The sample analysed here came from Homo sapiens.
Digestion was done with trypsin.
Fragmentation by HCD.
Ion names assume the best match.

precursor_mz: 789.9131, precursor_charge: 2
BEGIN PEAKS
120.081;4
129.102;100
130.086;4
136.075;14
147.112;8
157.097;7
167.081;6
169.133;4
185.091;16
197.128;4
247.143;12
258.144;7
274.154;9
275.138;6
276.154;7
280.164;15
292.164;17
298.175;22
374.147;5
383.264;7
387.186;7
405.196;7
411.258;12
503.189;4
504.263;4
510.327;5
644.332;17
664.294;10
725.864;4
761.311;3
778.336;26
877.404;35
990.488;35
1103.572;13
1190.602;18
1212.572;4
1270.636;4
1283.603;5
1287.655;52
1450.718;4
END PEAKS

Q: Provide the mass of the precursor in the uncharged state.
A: With 1.00728 as the proton mass, (m/z − 1.00728) × 2 = 1577.812 Da.

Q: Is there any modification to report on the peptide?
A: Yes. What should be reported: carbamidomethylation on C9.

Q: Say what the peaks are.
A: 147.112 = y1, 276.154 = y2, 405.196 = y3, 504.263 = y4, 664.294 = y5, 778.336 = y6, 877.404 = y7, 990.488 = y8, 1103.572 = y9, 1190.602 = y10, 1287.655 = y11, 644.332 = y11++, 1450.718 = y12, 725.864 = y12++, 292.164 = b2, 129.102 = y1-H2O, 130.086 = y1-NH3, 258.144 = y2-H2O, 387.186 = y3-H2O, 761.311 = y6-NH3, 1270.636 = y11-NH3, 274.154 = b2-H2O, 275.138 = b2-NH3, 157.097 = internal PS-CO, 167.081 = internal PS-H2O, 185.091 = internal PS, 280.164 = internal PSI-H2O, 298.175 = internal PSI, 374.147 = internal VNC(cam), 411.258 = internal PSII, 503.189 = internal NC(cam)VE, 510.327 = internal PSIIV, 136.075 = Y immonium

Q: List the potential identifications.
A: KYPSIIVNC(cam)VEEK - 0.99

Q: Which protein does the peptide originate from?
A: 5'-3' exoribonuclease 2 (XRN2, Q9H0D6), residues 13 to 25.